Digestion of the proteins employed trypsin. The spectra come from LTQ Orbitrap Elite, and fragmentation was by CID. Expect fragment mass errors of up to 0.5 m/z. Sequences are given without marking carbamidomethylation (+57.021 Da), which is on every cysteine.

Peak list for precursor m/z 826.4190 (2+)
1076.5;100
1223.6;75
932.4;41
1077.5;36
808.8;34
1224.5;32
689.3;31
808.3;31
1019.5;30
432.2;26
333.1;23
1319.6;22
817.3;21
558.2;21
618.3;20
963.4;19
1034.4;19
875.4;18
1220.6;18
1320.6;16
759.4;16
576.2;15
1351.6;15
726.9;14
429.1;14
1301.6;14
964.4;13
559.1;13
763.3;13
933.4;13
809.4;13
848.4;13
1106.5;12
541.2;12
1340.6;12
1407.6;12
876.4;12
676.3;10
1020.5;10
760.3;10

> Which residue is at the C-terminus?
K = lysine.

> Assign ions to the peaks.
y3 at 333.1; y4 at 432.2; y5 at 618.3; y6 at 689.3; y7 at 875.4; y8 at 932.4; y9 at 1019.5; y10 at 1076.5; y11 at 1223.6; y12 at 1351.6; y12++ at 676.3; y13++ at 726.9; b5 at 429.1; b6 at 576.2; b10 at 963.4; b11 at 1034.4; b12 at 1220.6; b13 at 1319.6; b6-H2O at 558.2; b9-H2O at 759.4; b13-H2O at 1301.6; parent-H2O++ at 817.3; y7 isotope at 876.4; y8 isotope at 933.4; b10 isotope at 964.4; y9 isotope at 1020.5; y10 isotope at 1077.5; y11 isotope at 1224.5; b13 isotope at 1320.6

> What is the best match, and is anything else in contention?
- AGATQFGSGWAWVSVK	high

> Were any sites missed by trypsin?
Zero.

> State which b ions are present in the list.
b5, b6, b10, b11, b12 and b13.